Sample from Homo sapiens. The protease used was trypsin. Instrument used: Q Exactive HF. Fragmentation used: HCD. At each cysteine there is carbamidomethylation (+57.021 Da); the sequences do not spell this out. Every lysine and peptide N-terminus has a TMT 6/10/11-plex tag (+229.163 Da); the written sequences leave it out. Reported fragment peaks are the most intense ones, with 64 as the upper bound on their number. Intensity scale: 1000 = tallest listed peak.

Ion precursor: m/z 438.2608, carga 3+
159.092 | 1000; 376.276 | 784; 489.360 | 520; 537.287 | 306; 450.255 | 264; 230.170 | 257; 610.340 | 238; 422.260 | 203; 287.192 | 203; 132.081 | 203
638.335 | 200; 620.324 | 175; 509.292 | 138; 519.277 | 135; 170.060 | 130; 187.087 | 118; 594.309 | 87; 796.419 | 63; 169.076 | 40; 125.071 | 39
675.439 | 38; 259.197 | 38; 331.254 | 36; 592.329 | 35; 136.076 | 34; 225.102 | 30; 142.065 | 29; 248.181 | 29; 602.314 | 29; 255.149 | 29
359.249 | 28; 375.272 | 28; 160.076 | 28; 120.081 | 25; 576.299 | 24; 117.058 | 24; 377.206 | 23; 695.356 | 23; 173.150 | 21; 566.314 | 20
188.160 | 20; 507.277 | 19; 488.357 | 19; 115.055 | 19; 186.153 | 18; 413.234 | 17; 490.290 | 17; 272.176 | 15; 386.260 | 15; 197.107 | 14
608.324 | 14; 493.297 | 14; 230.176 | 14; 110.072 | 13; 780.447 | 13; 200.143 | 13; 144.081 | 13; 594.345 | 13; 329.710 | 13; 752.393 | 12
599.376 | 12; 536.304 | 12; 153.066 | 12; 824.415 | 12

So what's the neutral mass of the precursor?
From (m/z − 1.00728) × 3 we get 1311.761 Da.

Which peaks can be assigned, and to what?
376.276 [y1]; 489.360 [y2]; 675.439 [y3]; 287.192 [b1]; 450.255 [b2]; 537.287 [b3]; 638.335 [b4]; 824.415 [b5]; 359.249 [y1-NH3]; 329.710 [y3-NH3++]; 519.277 [b3-H2O]; 620.324 [b4-H2O]; 259.197 [a1]; 422.260 [a2]; 509.292 [a3]; 610.340 [a4]; 796.419 [a5]; 136.076 [immonium Y]; 159.092 [immonium W]; 230.170 [tag ion]

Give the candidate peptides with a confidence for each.
GYSTWLK
Reliability: high, 99%

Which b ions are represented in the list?
b1, b2, b3, b4 and b5.

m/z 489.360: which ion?
Peak at m/z 489.360, assigned y2: the last 2 residues (LK), charge 1+.

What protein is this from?
Radixin (RDX, P35241), residues 54 to 60.